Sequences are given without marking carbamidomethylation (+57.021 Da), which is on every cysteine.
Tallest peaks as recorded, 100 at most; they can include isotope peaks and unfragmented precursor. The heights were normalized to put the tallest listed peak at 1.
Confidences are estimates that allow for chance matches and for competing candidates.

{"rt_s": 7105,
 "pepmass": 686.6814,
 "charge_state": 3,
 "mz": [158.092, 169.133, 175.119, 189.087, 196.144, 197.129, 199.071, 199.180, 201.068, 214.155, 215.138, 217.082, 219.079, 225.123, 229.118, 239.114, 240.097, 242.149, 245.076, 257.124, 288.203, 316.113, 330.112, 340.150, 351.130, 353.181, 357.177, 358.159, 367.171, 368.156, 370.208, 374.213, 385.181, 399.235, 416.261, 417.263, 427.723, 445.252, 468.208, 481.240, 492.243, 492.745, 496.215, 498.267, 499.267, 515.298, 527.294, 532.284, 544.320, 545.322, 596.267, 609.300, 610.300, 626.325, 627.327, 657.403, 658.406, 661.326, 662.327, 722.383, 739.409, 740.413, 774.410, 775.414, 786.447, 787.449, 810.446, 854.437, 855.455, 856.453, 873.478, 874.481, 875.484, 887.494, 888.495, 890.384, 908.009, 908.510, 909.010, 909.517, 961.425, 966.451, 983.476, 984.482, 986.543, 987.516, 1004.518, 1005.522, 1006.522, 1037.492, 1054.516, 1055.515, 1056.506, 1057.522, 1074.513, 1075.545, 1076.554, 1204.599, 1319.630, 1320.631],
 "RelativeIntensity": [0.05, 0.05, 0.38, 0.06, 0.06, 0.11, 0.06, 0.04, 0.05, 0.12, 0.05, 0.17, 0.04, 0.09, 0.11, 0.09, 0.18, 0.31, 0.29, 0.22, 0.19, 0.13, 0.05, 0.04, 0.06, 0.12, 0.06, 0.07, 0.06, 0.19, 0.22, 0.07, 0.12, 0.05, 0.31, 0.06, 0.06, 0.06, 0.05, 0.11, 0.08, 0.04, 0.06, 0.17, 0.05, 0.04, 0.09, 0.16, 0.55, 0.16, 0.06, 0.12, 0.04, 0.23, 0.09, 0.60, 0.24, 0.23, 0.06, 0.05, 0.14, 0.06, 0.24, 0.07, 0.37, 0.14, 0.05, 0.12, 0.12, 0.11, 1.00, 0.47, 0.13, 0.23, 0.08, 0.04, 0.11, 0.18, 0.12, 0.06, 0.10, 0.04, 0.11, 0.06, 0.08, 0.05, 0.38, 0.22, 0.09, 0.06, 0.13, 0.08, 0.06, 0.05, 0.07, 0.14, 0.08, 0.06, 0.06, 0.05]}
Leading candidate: LQQQQLDEAMSELQQLR (almost certain, 99%)
PTMs: none
Share of listed intensity explained: 71%
Bond coverage: 15 of 16
Protein's organism: Ruegeria pomeroyi
Neutral mass: 2057.022 Da
Ions assigned: 158.09 (y1-NH3), 175.12 (y1), 189.09 (int SE-CO), 199.07 (int SE-H2O), 201.07 (int MS-H2O), 214.16 (a2), 217.08 (int SE), 219.08 (int MS), 225.12 (b2-NH3), 229.12 (int LD), 242.15 (b2), 245.08 (int DE), 257.12 (int QQ), 288.20 (y2), 316.11 (int DEA), 340.15 (int LDE-H2O), 353.18 (b3-NH3), 357.18 (int QLD), 358.16 (int LDE), 370.21 (b3), 385.18 (int QQQ), 399.24 (y3-NH3), 416.26 (y3), 417.26 (y3 isotope), 481.24 (b4-NH3), 498.27 (b4), 499.27 (b4 isotope), 527.29 (y4-NH3), 544.32 (y4), 545.32 (y4 isotope), 609.30 (b5-NH3), 610.30 (b5-NH3 isotope), 626.33 (b5), 627.33 (b5 isotope), 657.40 (y5), 658.41 (y5 isotope), 722.38 (b6-NH3), 739.41 (b6), 740.41 (b6 isotope), 786.45 (y6), 787.45 (y6 isotope), 854.44 (b7), 873.48 (y7), 874.48 (y7 isotope), 875.48 (y7 2nd isotope), 966.45 (b8-NH3), 983.48 (b8), 984.48 (b8 isotope), 1004.52 (y8), 1005.52 (y8 isotope), 1006.52 (y8 2nd isotope), 1037.49 (b9-NH3), 1054.52 (b9), 1055.52 (b9 isotope), 1204.60 (y10), 1319.63 (y11), 1320.63 (y11 isotope)

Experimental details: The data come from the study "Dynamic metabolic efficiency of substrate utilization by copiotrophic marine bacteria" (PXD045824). Organisms in this study: Alteromonas macleodii and Ruegeria pomeroyi DSS-3. Sample conditions: strain: DSS-3; material: cells; medium: acetate. The protease used was trypsin. These spectra were measured on Orbitrap Fusion.